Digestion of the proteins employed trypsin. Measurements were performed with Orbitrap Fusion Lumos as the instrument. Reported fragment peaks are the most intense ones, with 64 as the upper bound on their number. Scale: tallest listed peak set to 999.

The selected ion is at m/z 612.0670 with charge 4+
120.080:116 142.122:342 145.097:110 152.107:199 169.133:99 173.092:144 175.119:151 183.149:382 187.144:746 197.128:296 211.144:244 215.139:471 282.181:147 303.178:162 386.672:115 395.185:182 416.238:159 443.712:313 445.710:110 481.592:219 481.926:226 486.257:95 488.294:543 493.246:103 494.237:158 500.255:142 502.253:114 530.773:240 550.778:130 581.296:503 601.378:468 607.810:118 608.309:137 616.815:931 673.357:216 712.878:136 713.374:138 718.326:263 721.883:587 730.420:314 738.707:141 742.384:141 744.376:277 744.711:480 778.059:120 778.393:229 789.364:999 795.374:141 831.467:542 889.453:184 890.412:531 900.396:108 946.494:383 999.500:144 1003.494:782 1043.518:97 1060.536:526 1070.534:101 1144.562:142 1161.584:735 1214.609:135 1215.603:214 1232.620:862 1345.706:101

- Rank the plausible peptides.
  LTAGGRGEFNPLATNDTELGKQR
Probability correct: 0.99

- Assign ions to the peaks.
  m/z 120.080: Imm-F
m/z 145.097: TA-28 internal
m/z 173.092: TA internal
m/z 175.119: y1
m/z 183.149: PL-28 internal
m/z 187.144: a2
m/z 197.128: b2-18
m/z 211.144: PL internal
m/z 215.139: b2
m/z 282.181: PLA internal
m/z 303.178: y2
m/z 416.238: y7(2+)
m/z 481.592: y13(3+)
m/z 481.926: y13(3+) isotope
m/z 488.294: y4
m/z 493.246: b10-18(2+)
m/z 502.253: b10(2+)
m/z 530.773: y9(2+)
m/z 550.778: b11(2+)
m/z 581.296: y10(2+)
m/z 601.378: y5
m/z 607.810: p-17(4+)
m/z 616.815: y11(2+)
m/z 673.357: y12(2+)
m/z 712.878: y13-18(2+)
m/z 713.374: y13-17(2+)
m/z 721.883: y13(2+)
m/z 730.420: y6
m/z 742.384: b8
m/z 744.376: y21(3+)
m/z 744.711: y21(3+) isotope
m/z 778.059: y22(3+)
m/z 778.393: y22(3+) isotope
m/z 831.467: y7
m/z 889.453: b9
m/z 946.494: y8
m/z 1003.494: b10
m/z 1043.518: y9-17
m/z 1060.536: y9
m/z 1144.562: y10-17
m/z 1161.584: y10
m/z 1214.609: y11-18
m/z 1215.603: y11-17
m/z 1232.620: y11
m/z 1345.706: y12

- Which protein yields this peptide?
  Uncharacterized protein (CTM46_03220, A0A2D3LJ10), residues 235 to 257 (shared; other genes: 9).

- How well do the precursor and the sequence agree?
  Calculation gives m/z 612.0675, hence an error of -0.8 ppm.